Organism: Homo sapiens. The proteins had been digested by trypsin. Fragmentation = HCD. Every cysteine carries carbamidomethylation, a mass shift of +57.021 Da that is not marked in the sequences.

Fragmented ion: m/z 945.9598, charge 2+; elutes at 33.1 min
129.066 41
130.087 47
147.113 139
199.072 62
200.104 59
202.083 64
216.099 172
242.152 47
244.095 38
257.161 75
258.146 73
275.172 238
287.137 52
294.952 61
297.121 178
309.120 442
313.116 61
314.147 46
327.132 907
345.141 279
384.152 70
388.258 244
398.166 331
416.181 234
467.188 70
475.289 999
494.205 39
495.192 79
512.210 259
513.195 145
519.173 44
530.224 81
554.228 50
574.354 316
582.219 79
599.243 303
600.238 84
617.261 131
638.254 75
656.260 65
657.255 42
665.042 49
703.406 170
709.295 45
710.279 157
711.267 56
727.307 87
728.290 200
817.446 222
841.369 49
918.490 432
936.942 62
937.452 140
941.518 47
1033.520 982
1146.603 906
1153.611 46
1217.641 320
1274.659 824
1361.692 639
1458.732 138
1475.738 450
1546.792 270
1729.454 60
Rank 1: ESQANSGALDTNQ[Deamidated]VSLQK 85%; else ESQANSGALDTN[Deamidated]QVSLQK 10%
Calculated monoisotopic mass: 1889.8967 Da; Mass error: +4.4 ppm; Share of listed intensity explained: 87%; Bonds covered: 15 of 17; Protein: Neurotrophin receptor-interacting factor homolog (ZNF274, Q96GC6); Organism: Homo sapiens; Measured neutral mass: 1889.905 Da; Order not fixed by the main ion series: E1-Q3
Peak annotations under the best match:
129.066 41 internal-GA
130.087 47 y1-17
147.113 139 y1
199.072 62 b2-18
200.104 59 internal-QA
202.083 64 internal-NS
216.099 172 internal-SQ
242.152 47 internal-LQ
244.095 38 internal-NQ[Deamidated]
257.161 75 y2-18
258.146 73 y2-17
275.172 238 y2
287.137 52 internal-SQA
294.952 61 unknown
297.121 178 unknown
309.120 442 unknown
313.116 61 unknown
314.147 46 internal-QAN
327.132 907 b3-18
345.141 279 b3
384.152 70 unknown
388.258 244 y3
398.166 331 b4-18
416.181 234 b4
467.188 70 unknown
475.289 999 y4
494.205 39 unknown
495.192 79 unknown
512.210 259 b5-18
513.195 145 b5-17
519.173 44 unknown
530.224 81 b5
554.228 50 unknown
574.354 316 y5
582.219 79 unknown
599.243 303 b6-18
600.238 84 b6-17
617.261 131 b6
638.254 75 unknown
656.260 65 b7-18
657.255 42 b7-17
665.042 49 unknown
703.406 170 y6
709.295 45 unknown
710.279 157 unknown
711.267 56 unknown
727.307 87 b8-18
728.290 200 b8-17
817.446 222 y7
841.369 49 b9-17
918.490 432 y8
936.942 62 parent-18(2+)
937.452 140 parent-17(2+)
941.518 47 unknown
1033.520 982 y9
1146.603 906 y10
1153.611 46 unknown
1217.641 320 y11
1274.659 824 y12
1361.692 639 y13
1458.732 138 y14-17
1475.738 450 y14
1546.792 270 y15
1729.454 60 unknown